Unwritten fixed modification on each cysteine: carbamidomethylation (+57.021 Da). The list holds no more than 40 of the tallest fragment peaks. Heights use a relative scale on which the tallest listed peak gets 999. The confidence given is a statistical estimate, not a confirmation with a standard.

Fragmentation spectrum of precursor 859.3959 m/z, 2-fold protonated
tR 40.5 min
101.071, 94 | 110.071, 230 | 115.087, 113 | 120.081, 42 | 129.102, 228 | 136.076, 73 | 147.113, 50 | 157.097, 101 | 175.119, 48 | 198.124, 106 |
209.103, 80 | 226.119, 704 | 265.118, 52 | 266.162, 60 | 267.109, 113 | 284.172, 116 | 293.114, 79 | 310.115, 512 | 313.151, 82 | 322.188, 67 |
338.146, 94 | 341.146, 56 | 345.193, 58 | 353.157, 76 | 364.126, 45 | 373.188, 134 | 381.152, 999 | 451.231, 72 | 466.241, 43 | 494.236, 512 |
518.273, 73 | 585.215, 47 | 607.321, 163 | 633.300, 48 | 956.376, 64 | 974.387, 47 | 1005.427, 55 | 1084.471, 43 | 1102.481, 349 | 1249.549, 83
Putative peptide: (+43.01)-LSPQFPNEEDSFHK
ID confidence: 0.99
Other possibilities: none
PTMs: carbamylation on the N-terminus; Share of listed intensity explained: 44%; Bond coverage: 8 of 13; Protein: Translation initiation factor eIF2B subunit beta (EIF2B2, P49770); Taxon: Homo sapiens; Neutral mass: 1716.777 Da
Fragment assignments:
101.071	Imm-Q
110.071	Imm-H
120.081	Imm-F
129.102	a1
147.113	y1
157.097	b1
226.119	b2-H2O
266.162	y2-H2O
284.172	y2
313.151	internal SPQ
341.146	internal PNE
373.188	internal PQF
451.231	b4-H2O
518.273	y4
585.215	internal PNEED
633.300	y5
1005.427	y8
1084.471	y9-H2O
1102.481	y9
1249.549	y10

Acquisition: The sample derives from Homo sapiens. Protease used: trypsin. Dissociation method: HCD.